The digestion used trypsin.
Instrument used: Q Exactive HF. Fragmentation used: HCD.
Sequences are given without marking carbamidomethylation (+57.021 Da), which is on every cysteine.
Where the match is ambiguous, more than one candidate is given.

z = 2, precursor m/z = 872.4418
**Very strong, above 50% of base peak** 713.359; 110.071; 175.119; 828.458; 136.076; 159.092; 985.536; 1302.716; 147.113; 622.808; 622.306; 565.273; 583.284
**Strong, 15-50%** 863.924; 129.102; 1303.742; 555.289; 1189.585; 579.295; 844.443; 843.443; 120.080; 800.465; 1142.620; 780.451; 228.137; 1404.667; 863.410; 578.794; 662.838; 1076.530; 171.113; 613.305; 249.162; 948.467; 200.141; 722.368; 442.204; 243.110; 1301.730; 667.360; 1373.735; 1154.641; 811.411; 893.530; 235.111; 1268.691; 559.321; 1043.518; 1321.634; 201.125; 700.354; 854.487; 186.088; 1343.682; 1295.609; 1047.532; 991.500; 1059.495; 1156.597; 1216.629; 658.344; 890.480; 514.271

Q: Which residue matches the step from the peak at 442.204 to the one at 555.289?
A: The gap amounts to 113.085; the matching residue is leucine or isoleucine (L/I) at residue mass 113.084.

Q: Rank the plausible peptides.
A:
1. GGQQALLQHWSDYIK (0.99)

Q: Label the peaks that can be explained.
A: 147.113 is y1, 811.411 is y6, 948.467 is y7, 1076.530 is y8, 1189.585 is y9, 1373.735 is y11, 243.110 is b3, 442.204 is b5, 555.289 is b6, 1321.634 is b12, 129.102 is y1-H2O, 1059.495 is y8-NH3, 863.924 is precursor-NH3++, 110.071 is immonium H, 136.076 is immonium Y, 159.092 is immonium W

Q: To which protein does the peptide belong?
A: Cullin 4A (CUL4A, F1N3S4), residues 333 to 347.